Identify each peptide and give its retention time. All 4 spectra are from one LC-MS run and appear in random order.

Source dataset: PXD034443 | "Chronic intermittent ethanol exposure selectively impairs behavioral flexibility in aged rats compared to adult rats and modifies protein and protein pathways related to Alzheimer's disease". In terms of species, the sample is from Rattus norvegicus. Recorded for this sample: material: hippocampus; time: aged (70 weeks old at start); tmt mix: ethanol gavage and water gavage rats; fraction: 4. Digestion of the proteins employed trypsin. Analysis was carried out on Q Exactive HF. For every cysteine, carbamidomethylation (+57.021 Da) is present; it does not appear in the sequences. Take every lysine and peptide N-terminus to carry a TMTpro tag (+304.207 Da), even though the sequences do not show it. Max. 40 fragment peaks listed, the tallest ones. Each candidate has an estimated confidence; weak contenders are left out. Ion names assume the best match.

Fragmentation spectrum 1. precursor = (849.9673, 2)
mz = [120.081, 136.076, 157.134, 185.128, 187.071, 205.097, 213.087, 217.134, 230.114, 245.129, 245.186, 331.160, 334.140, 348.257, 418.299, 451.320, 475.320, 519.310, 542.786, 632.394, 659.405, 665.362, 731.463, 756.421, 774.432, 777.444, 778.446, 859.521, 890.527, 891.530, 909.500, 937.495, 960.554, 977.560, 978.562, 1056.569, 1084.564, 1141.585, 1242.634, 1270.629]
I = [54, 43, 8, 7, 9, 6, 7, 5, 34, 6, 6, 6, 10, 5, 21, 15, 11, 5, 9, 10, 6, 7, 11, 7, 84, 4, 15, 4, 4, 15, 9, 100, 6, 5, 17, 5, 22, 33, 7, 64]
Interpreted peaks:
mz,ion
245.186,y(2) +LL
418.299,b(1) +L
475.320,b(2) +G
659.405,b(4) +PS
774.432,b(5) +D
937.495,b(6) +Y
1084.564,b(7) +F
1141.585,b(8) +G
1270.629,b(9) +E
756.421,b(5)-H2O
909.500,a(6)
1056.569,a(7)
1242.634,a(9)
157.134,internal-IA-CO
185.128,internal-IA
187.071,internal-GE
205.097,internal-FG
334.140,internal-FGE
120.081,immonium F
136.076,immonium Y
Proposed sequence: LGPSDYFGEIALL
Conf.: very strong
Recorded at 107.2 min

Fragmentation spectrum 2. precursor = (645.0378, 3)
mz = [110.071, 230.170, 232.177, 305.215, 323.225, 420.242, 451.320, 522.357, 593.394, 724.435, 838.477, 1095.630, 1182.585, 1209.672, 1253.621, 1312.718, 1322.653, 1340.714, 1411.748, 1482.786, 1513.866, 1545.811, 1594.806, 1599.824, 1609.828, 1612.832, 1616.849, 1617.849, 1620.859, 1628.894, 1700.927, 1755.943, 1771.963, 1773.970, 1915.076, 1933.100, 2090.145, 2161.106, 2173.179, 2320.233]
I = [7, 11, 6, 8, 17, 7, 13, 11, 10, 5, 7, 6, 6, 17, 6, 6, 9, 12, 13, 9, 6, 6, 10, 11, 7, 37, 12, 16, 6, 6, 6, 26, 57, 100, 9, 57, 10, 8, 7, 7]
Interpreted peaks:
mz,ion
451.320,y(1) +K
522.357,y(2) +A
593.394,y(3) +A
724.435,y(4) +M
838.477,y(5) +N
1513.866,y(8) +KNE
420.242,b(1) +D
1095.630,b(4) +KNE
1209.672,b(5) +N
1340.714,b(6) +M
1411.748,b(7) +A
1482.786,b(8) +A
1312.718,a(6)
1933.100,precursor
305.215,whole tag
Proposed sequence: DKNENMAAK
Conf.: very strong
Recorded at 32.4 min

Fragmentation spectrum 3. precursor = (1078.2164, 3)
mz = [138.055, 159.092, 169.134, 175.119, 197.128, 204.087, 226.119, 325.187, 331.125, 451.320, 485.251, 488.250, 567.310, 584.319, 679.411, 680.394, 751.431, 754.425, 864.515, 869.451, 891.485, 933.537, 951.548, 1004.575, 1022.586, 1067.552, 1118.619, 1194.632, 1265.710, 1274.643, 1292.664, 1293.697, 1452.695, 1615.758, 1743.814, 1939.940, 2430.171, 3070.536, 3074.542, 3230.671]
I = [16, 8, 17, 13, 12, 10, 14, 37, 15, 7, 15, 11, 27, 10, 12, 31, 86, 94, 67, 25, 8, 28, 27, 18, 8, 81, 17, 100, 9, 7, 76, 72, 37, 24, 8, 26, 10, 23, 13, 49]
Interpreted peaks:
mz,ion
175.119,y(1) +R
485.251,y(3) +YF
584.319,y(4) +V
754.425,y(6) +GI
869.451,y(7) +N(deam)
1067.552,y(9) +PT
1292.664,y(11) +PQ
1452.695,y(12) +C
1615.758,y(13) +Y
1743.814,y(14) +Q
1939.940,y(16) +PV
567.310,b(2) +FD
680.394,b(3) +I
751.431,b(4) +A
864.515,b(5) +L
951.548,b(6) +S
1022.586,b(7) +A
1194.632,b(9) +GD
1293.697,b(10) +V
1274.643,y(11)-H2O
933.537,b(6)-H2O
1004.575,b(7)-H2O
1265.710,a(10)
169.134,internal-VP-CO
197.128,internal-VP
226.119,internal-PQ
325.187,internal-PVQ
331.125,internal-SAGD
488.250,internal-PVQY
Proposed sequence: FDIALSAGDVPVQYCPQPTN(deam)GIVYFR
Conf.: very strong
Recorded at 99.8 min

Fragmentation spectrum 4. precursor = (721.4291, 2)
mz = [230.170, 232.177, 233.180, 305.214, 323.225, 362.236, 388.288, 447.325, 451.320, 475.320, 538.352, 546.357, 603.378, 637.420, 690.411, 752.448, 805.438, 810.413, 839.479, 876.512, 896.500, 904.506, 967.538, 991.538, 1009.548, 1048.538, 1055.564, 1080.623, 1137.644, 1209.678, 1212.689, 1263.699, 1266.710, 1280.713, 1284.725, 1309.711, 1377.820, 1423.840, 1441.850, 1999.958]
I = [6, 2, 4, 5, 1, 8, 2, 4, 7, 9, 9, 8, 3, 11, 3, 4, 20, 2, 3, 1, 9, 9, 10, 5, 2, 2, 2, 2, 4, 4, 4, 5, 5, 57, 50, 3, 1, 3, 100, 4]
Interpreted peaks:
mz,ion
451.320,y(1) +K
538.352,y(2) +S
637.420,y(3) +V
752.448,y(4) +D
839.479,y(5) +S
896.500,y(6) +G
967.538,y(7) +A
1080.623,y(8) +I
362.236,b(1) +G
475.320,b(2) +I
546.357,b(3) +A
603.378,b(4) +G
690.411,b(5) +S
805.438,b(6) +D
904.506,b(7) +V
991.538,b(8) +S
447.325,a(2)
876.512,a(7)
1441.850,precursor
305.214,whole tag
Proposed sequence: GIAGSDVSK
Conf.: very strong
Recorded at 41.8 min